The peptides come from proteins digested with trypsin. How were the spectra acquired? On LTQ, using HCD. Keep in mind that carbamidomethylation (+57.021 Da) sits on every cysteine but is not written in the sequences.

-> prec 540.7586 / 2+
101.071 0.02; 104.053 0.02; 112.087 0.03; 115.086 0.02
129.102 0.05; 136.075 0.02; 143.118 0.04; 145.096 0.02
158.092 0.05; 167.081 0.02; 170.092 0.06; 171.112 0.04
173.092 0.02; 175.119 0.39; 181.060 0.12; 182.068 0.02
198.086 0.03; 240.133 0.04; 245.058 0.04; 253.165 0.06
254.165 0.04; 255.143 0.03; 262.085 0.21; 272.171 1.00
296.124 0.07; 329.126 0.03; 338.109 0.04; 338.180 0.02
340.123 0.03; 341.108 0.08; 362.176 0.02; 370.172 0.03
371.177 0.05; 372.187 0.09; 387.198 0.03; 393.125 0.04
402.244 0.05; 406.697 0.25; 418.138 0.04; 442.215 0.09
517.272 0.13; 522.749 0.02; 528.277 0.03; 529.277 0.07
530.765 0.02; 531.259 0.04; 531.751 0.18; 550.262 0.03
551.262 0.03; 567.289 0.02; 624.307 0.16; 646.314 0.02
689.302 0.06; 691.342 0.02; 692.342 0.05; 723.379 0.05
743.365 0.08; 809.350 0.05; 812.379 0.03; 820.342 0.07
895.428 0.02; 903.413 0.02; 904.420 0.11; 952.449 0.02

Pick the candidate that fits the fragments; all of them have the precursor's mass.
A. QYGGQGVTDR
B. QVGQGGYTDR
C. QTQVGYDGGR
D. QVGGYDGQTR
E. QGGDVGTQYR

Answer: E, QGGDVGTQYR.

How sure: 99%
Marked peaks: 101.07 (a1), 112.09 (immonium R-NH3), 136.08 (immonium Y), 158.09 (a2), 175.12 (y1), 338.18 (y2), 340.12 (b4-H2O), 341.11 (b4-NH3), 531.75 (p-H2O++), 550.26 (y4-NH3), 567.29 (y4), 624.31 (y5), 723.38 (y6), 895.43 (y8), 952.45 (y9)